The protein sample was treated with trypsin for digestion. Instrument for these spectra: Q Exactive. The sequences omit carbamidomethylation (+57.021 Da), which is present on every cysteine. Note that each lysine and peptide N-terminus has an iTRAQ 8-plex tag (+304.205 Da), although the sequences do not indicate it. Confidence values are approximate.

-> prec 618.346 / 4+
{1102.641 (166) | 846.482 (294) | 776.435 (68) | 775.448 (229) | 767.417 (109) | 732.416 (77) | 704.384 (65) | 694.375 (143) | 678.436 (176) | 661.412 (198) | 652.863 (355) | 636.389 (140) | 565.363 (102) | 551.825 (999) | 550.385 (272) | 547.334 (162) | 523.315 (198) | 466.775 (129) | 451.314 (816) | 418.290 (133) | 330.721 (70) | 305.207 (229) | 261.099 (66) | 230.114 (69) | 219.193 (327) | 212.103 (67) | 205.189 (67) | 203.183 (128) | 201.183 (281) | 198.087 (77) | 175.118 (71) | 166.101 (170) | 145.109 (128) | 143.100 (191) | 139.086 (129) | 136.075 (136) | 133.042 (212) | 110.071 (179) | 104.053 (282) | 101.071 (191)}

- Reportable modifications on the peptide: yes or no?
  Nope.

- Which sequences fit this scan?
  1. RVGDTVLGMATQCVQVK - 99%

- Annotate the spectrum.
  451.31 (y1), 550.39 (y2), 678.44 (y3), 732.42 (b4), 466.78 (b6²⁺), 523.32 (b7²⁺), 1102.64 (b8), 551.83 (b8²⁺), 652.86 (b10²⁺), 767.42 (b12²⁺), 661.41 (y3-NH3), 694.38 (b11-H2O²⁺), 101.07 (Q immonium), 104.05 (M immonium), 133.04 (C(cam) immonium), 305.21 (tag ion)

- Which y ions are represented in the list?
  y1, y2 and y3.

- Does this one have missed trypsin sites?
  Yes; the enzyme missed 1, after R1.

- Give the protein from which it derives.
  Argonaute (C9V4A2), residues 324 to 340.

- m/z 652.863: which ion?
  For m/z 652.863, the assignment is b10²⁺: the first 10 residues (RVGDTVLGMA), charge 2+.